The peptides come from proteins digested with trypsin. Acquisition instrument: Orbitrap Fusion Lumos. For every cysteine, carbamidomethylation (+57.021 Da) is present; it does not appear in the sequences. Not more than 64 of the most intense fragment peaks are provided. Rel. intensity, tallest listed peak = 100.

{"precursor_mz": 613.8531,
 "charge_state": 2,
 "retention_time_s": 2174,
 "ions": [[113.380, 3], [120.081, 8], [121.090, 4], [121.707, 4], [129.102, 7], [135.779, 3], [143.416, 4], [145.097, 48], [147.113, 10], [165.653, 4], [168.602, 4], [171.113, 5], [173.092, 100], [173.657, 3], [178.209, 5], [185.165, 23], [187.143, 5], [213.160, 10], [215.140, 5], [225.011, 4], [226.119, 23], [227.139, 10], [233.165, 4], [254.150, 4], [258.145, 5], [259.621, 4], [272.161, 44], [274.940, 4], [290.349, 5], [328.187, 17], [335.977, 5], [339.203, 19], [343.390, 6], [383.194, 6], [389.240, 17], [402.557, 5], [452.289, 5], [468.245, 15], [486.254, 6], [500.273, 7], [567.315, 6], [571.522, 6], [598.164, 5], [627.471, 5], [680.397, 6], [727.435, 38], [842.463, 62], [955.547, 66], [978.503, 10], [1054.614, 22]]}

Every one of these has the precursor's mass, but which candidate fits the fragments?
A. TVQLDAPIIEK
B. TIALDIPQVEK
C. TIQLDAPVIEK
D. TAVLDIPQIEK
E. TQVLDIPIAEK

Choice D (TAVLDIPQIEK). How many b and y ions match? 2 for A, 2 for B, 3 for C, 9 for D and 1 for E.

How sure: firm, 99%
Ion assignments: 129.10: y(1)-H2O; 145.10: a(2); 147.11: y(1); 171.11: internal AV; 173.09: b(2); 185.17: internal VL-CO; 213.16: internal VL; 226.12: internal PQ; 254.15: b(3)-H2O; 258.15: y(2)-H2O; 272.16: b(3); 328.19: internal VLD; 339.20: internal IPQ; 389.24: y(3); 452.29: internal IPQI; 468.25: internal PQIE; 500.27: b(5); 727.44: y(6); 842.46: y(7); 955.55: y(8); 1054.61: y(9)